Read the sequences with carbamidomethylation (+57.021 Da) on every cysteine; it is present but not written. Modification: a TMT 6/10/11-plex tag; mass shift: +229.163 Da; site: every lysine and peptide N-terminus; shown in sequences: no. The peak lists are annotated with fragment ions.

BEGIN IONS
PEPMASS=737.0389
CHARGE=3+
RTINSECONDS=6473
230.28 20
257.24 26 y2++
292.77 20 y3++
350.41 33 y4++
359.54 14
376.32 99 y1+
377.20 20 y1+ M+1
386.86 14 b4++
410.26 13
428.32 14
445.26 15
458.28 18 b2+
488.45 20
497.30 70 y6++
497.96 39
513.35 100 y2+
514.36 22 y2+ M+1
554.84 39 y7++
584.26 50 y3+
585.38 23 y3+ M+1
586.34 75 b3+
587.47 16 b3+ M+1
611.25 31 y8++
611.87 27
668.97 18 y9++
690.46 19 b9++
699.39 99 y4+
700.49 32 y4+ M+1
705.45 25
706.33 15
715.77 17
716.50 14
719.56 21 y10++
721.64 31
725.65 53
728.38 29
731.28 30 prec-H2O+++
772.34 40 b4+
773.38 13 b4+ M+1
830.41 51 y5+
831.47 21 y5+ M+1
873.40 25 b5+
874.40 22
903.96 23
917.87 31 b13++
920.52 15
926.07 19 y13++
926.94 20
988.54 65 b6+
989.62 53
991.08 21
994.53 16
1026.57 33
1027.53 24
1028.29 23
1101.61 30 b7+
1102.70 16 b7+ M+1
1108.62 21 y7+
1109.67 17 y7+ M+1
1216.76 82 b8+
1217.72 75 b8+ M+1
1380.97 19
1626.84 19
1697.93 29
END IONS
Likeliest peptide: EVQWTDIDYMDAHK [99%]
Mods: only the fixed ones; Elemental formula: C93[13C]8H151N21[15N]2O30S; Error: +1.0 ppm; Intensity explained: 68%; Source protein: Maltase (PAPYR_2976, A0ABQ8UVG1); Species: Paratrimastix pyriformis; Precursor neutral mass: 2208.095 Da; Peptide ends: one end was not made by the enzyme

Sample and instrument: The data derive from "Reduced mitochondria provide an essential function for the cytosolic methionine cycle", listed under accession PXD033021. Organism: Paratrimastix pyriformis. The digest was prepared with trypsin. Spectra from Orbitrap Fusion, fragmentation method CID. Fragment m/z values are accurate only to about 0.5.